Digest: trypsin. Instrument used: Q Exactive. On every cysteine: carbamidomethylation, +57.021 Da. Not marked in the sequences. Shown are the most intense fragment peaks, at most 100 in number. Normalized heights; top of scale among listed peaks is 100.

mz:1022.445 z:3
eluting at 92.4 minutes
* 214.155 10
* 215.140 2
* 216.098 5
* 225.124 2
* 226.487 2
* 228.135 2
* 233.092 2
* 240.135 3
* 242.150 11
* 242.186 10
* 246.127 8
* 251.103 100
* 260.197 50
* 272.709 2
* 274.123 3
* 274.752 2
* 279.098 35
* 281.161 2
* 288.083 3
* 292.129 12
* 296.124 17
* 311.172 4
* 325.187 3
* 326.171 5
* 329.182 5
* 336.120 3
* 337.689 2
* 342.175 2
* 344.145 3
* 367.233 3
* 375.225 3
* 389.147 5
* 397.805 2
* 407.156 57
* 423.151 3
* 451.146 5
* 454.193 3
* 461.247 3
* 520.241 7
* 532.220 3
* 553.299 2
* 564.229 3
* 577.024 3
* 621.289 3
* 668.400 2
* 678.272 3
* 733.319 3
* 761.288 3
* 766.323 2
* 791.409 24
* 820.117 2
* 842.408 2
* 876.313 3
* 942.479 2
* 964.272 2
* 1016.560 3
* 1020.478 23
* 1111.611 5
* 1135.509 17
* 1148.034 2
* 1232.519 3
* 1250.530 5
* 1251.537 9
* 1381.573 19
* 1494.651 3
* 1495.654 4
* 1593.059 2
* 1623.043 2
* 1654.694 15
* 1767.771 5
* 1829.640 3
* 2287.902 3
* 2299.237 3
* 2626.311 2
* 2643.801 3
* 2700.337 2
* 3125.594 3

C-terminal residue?
The residue is lysine (K).

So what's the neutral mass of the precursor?
M = (m/z − 1.00728) × 3 = 3064.313 Da.

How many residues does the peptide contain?
Residue count: 26.

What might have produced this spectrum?
DYQLTNIDDGYLCLMDDGGDMREDLK, 0.99

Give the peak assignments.
260.197 [y2] | 375.225 [y3] | 791.409 [y6] | 1020.478 [y9] | 1250.530 [y11] | 1381.573 [y12] | 1494.651 [y13] | 1654.694 [y14] | 1767.771 [y15] | 279.098 [b2] | 407.156 [b3] | 520.241 [b4] | 621.289 [b5] | 242.186 [y2-H2O] | 1232.519 [y11-H2O] | 389.147 [b3-H2O] | 251.103 [a2] | 214.155 [internal-QL-CO] | 215.140 [internal-LT] | 216.098 [internal-TN] | 228.135 [internal-NI] | 242.150 [internal-QL] | 246.127 [internal-LC-CO] | 274.123 [internal-LC] | 288.083 [internal-DDG] | 292.129 [internal-YQ] | 311.172 [internal-LTN-H2O] | 329.182 [internal-LTN] | 336.120 [internal-DGY] | 344.145 [internal-IDD] | 451.146 [internal-DDGY] | 532.220 [internal-DMRE] | 1495.654 [y13 13C]

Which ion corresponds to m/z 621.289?
m/z 621.289 is due to b5, that is, the first 5 residues (DYQLT), charge 1+.